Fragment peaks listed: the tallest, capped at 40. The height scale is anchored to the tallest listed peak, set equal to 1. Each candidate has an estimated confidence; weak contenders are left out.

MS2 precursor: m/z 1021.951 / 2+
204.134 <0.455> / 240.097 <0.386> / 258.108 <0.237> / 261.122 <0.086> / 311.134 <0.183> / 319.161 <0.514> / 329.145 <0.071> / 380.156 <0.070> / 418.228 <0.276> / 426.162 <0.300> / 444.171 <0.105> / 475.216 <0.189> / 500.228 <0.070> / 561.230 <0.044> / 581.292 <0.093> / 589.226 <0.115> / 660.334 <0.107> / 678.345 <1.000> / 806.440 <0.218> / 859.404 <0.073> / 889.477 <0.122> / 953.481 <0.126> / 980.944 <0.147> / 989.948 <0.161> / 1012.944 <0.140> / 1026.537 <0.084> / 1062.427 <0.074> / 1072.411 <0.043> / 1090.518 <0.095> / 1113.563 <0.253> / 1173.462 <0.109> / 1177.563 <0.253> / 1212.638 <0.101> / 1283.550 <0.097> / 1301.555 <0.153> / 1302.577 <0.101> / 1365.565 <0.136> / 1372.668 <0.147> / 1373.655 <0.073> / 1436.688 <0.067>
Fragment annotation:
204.134 → y2
319.161 → y3
418.228 → y4
581.292 → y5
678.345 → y6
806.440 → y7
953.481 → y8
1177.563 → y10
258.108 → b2
329.145 → b3
444.171 → b4
1365.565 → b11
660.334 → y6-H2O
889.477 → y8-CH4SO
1026.537 → y9-CH4SO
1113.563 → y10-CH4SO
1212.638 → y11-CH4SO
1372.668 → y12-CH4SO
240.097 → b2-H2O
311.134 → b3-H2O
426.162 → b4-H2O
589.226 → b5-H2O
1072.411 → b9-H2O
1173.462 → b10-CH4SO
1301.555 → b11-CH4SO
989.948 → precursor-CH4SO^2
1012.944 → precursor-H2O^2
261.122 → PY internal
475.216 → PYVD internal
500.228 → SHM(+15.99)K internal
Peptide matches: {"EQADYC(+57.02)VSHM(+15.99)KPYVDGK": "99%"}
Modified residues: carbamidomethylation on C6 and oxidation on M10
Molecular formula: C87H131N23O30S2
Bonds covered: 11 of 16
From protein: Spectrin alpha chain, non-erythrocytic 1 (Sptan1, P16546)
Protein positions: 2436-2452
Organism: Mus musculus
Observed mass: 2041.887 Da

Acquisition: Taxon: Mus musculus. Conditions of this sample: material: whole brain lysate immunoprecipitate; treatment: anti-Gαo IP, GTPγS; dose: 100 µM nucleotide; extract: gel plug in-gel tryptic digest. Digest: trypsin. Spectrometer: Q Exactive Plus.